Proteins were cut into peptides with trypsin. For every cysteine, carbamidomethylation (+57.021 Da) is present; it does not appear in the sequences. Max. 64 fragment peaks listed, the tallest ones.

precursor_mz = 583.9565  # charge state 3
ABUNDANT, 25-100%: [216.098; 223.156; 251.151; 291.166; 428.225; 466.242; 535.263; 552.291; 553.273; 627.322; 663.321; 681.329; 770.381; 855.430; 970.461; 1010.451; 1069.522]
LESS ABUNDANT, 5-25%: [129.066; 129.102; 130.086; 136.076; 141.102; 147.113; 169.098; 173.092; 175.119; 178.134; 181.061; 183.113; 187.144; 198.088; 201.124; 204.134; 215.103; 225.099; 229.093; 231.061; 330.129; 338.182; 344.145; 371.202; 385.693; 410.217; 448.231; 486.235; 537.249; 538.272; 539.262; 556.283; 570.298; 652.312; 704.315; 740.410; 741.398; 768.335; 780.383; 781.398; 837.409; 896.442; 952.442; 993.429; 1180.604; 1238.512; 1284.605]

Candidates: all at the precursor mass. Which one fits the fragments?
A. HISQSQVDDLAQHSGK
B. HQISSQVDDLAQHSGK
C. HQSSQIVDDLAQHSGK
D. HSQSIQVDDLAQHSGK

HISQSQVDDLAQHSGK (A).

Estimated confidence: 99%
Peak identities:
129.102 → y1-H2O
130.086 → y1-NH3
147.113 → y1
183.113 → IS-H2O internal
198.088 → SQ-H2O internal
201.124 → IS internal
204.134 → y2
215.103 → VD internal
216.098 → SQ internal
223.156 → a2
225.099 → HS internal
231.061 → DD internal
251.151 → b2
291.166 → y3
330.129 → VDD internal
338.182 → b3
344.145 → DDL internal
410.217 → y4-H2O
428.225 → y4
448.231 → b4-H2O
466.242 → b4
535.263 → y10²⁺
538.272 → y5-H2O
539.262 → y5-NH3
553.273 → b5
556.283 → y5
627.322 → y6
663.321 → b6-H2O
681.329 → b6
740.410 → y7
855.430 → y8
952.442 → y9-H2O
970.461 → y9
993.429 → b9-NH3
1010.451 → b9
1069.522 → y10
1284.605 → y12